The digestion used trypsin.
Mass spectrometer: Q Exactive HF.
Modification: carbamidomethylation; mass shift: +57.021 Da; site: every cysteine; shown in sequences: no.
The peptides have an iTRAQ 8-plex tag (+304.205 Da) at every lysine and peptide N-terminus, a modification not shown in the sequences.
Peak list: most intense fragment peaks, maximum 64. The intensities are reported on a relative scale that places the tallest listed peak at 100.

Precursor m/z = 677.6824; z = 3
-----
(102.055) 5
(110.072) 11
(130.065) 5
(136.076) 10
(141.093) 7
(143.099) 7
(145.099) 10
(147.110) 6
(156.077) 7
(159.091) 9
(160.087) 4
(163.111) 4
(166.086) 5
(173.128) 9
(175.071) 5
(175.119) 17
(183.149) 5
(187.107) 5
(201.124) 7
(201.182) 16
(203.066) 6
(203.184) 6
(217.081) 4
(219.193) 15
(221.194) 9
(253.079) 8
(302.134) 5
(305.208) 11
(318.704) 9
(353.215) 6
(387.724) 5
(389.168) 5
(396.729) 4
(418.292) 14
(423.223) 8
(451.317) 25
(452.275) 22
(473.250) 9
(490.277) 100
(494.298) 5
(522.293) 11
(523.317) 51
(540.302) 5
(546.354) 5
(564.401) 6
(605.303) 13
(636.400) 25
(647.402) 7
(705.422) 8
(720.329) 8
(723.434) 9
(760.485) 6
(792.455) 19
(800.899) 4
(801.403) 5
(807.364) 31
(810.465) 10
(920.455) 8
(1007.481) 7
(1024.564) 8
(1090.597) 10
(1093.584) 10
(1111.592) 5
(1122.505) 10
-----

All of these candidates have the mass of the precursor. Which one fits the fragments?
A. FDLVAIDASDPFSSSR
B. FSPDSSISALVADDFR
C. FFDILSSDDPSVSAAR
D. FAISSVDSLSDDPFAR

Select D (FAISSVDSLSDDPFAR).

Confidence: 0.99
What each peak is:
mz,ion
173.128,internal IS-CO
175.071,internal SS
175.119,y1
187.107,internal SV
201.124,internal IS
203.066,internal DS
302.134,internal SVD
389.168,internal SSVD
452.275,b1
473.250,y4-NH3
490.277,y4
523.317,b2
605.303,y5
636.400,b3
705.422,b4-H2O
720.329,y6
723.434,b4
792.455,b5-H2O
807.364,y7
810.465,b5
920.455,y8
1007.481,y9
1024.564,b7
1093.584,b8-H2O
1111.592,b8
1122.505,y10